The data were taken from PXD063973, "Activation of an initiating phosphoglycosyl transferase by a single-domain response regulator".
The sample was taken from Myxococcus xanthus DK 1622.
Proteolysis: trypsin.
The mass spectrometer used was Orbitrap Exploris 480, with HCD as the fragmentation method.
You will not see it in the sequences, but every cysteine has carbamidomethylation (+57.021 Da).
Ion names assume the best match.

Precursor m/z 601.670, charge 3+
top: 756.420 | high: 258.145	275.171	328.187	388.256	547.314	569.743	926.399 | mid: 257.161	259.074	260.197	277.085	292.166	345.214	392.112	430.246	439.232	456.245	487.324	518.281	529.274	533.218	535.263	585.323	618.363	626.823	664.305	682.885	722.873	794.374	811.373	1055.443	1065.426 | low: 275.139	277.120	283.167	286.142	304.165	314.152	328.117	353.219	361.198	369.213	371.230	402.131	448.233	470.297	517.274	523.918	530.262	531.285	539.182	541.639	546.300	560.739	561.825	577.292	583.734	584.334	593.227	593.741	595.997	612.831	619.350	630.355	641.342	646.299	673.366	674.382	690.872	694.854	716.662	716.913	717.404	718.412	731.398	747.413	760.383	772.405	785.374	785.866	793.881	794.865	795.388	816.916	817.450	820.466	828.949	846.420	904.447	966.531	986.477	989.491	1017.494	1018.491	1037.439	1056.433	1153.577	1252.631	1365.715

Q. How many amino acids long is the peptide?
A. It has 16 residues.

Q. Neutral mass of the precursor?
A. Subtract 1.00728 from the m/z and multiply the result by 3: 1801.988 Da.

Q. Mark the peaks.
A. {"260.20": "y2+", "275.14": "b2-NH3+", "292.17": "b2+", "439.23": "b3+", "546.30": "internal FEIR", "547.31": "y15+++", "561.83": "y11++", "596.00": "parent-NH3+++", "618.36": "y12++", "674.38": "y13-NH3++", "682.89": "y13++", "722.87": "b13++", "747.41": "y14-H2O++", "756.42": "y14++", "772.41": "b14++", "820.47": "y15++", "828.95": "b15++", "966.53": "y10+"}

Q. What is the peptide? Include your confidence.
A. YKFEIRPGQGGPNVLK
Chance of being right: 0.99
Likely co-fragmented peptide: M[Oxidation]EDFESSWR (2+, m/z 601.74): b2+ 277.09, y2+ 361.20, b3+ 392.11, y3+ 448.23, y4+ 535.26, b4+ 539.18, y5+ 664.31, y6+ 811.37, y7+ 926.40, y8+ 1055.44